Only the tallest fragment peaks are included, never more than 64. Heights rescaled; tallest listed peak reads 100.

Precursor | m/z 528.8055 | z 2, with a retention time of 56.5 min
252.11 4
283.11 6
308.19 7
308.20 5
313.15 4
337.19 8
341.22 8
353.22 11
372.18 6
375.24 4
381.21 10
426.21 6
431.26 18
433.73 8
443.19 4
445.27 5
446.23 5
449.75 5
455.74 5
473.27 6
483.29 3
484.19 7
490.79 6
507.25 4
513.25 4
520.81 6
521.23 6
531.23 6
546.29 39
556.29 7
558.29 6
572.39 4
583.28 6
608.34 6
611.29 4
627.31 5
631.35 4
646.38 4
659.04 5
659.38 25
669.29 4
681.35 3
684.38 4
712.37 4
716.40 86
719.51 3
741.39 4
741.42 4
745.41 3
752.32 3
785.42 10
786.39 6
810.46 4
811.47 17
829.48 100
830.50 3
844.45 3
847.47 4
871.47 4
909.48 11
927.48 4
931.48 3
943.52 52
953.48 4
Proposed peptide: INLGLN[Deamidated]GGIGK
Confidence: 0.99
Modified residues: deamidation on N6; Calculated monoisotopic mass: 1055.5975 Da; Precursor error: -1.0 ppm; Intensity explained: 54%; Cleavages seen: 6 of 10; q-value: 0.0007; Protein's organism: Flavobacterium johnsoniae; Residues whose order the peaks leave open: G7-K11
Annotation:
252.11 4 ?
283.11 6 ?
308.19 7 ?
308.20 5 ?
313.15 4 ?
337.19 8 ?
341.22 8 b3
353.22 11 ?
372.18 6 ?
375.24 4 ?
381.21 10 b4-NH3
426.21 6 ?
431.26 18 y5
433.73 8 ?
443.19 4 ?
445.27 5 ?
446.23 5 ?
449.75 5 ?
455.74 5 ?
473.27 6 ?
483.29 3 ?
484.19 7 ?
490.79 6 ?
507.25 4 ?
513.25 4 ?
520.81 6 ?
521.23 6 ?
531.23 6 ?
546.29 39 y6
556.29 7 ?
558.29 6 ?
572.39 4 ?
583.28 6 ?
608.34 6 b6-H2O
611.29 4 ?
627.31 5 ?
631.35 4 ?
646.38 4 ?
659.04 5 ?
659.38 25 y7
669.29 4 ?
681.35 3 ?
684.38 4 ?
712.37 4 ?
716.40 86 y8
719.51 3 ?
741.39 4 ?
741.42 4 ?
745.41 3 ?
752.32 3 ?
785.42 10 ?
786.39 6 ?
810.46 4 ?
811.47 17 ?
829.48 100 y9
830.50 3 ?
844.45 3 ?
847.47 4 ?
871.47 4 ?
909.48 11 ?
927.48 4 ?
931.48 3 ?
943.52 52 y10
953.48 4 ?

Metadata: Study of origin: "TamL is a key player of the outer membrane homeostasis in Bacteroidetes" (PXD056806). The sample was sourced from Flavobacterium johnsoniae. Recorded for this sample: medium: CYE medium. Peptides were generated by digestion with trypsin. What were the spectra measured on? timsTOF Pro.